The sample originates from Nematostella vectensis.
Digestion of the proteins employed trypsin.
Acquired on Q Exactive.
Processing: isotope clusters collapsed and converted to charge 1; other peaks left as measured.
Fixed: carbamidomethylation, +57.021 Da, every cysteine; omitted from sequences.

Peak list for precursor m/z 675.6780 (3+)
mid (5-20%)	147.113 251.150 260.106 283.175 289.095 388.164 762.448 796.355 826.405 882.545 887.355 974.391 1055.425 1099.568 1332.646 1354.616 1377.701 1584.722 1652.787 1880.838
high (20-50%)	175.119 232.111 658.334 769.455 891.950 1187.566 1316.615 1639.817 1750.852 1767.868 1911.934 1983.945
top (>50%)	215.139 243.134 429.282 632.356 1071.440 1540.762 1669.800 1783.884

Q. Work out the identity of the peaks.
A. 147.11 -> y1, 429.28 -> y4, 762.45 -> y7, 1377.70 -> y12, 1540.76 -> y13, 1669.80 -> y14, 891.95 -> y15(2+), 1911.93 -> y16, 243.13 -> b2, 1652.79 -> y14-NH3, 826.41 -> y14-H2O(2+), 215.14 -> a2, 283.18 -> int PGK

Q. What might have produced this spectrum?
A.
1. LEIEYDEDQKYGIPGKK: 99%